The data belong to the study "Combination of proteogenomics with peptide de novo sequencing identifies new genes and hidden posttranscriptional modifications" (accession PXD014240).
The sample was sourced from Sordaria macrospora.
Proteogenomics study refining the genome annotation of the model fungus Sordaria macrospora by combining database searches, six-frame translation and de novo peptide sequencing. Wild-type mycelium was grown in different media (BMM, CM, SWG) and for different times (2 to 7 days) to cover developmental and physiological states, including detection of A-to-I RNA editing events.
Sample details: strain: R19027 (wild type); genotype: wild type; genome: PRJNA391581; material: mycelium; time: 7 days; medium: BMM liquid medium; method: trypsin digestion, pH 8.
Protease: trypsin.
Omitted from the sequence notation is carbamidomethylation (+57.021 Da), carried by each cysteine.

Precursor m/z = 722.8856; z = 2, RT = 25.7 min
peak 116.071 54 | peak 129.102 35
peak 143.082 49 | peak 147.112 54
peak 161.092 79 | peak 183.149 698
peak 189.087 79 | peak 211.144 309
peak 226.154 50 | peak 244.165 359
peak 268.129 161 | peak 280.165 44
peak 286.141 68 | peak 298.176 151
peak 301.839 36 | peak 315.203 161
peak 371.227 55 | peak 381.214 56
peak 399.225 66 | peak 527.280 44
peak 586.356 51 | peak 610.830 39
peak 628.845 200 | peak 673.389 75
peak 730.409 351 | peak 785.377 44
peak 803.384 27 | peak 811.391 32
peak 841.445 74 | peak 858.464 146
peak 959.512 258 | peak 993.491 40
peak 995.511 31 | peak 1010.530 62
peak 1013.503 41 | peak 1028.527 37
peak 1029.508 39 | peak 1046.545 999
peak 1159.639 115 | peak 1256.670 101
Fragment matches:
mz,ion
147.112,y1
244.165,y2
315.203,y3
586.356,y6
673.389,y7
730.409,y8
858.464,y9
959.512,y10
1046.545,y11
1159.639,y12
1256.670,y13
628.845,y13++
189.087,b2
286.141,b3
399.225,b4
129.102,y1-H2O
226.154,y2-H2O
298.176,y3-NH3
841.445,y9-NH3
1028.527,y11-H2O
1029.508,y11-NH3
268.129,b3-H2O
381.214,b4-H2O
161.092,a2
371.227,a4
183.149,internal PI-CO
211.144,internal PI
527.280,internal PISTQ
Putative peptide: STPISTQGSGTIAPK
Assignment confidence: 99%
Modifications: none
Mass error: -0.2 ppm
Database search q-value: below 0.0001
Protein: UBA domain-containing protein (SMACR_03098, A0A8S8ZBP8)
Taxon: Sordaria macrospora
Neutral mass: 1443.757 Da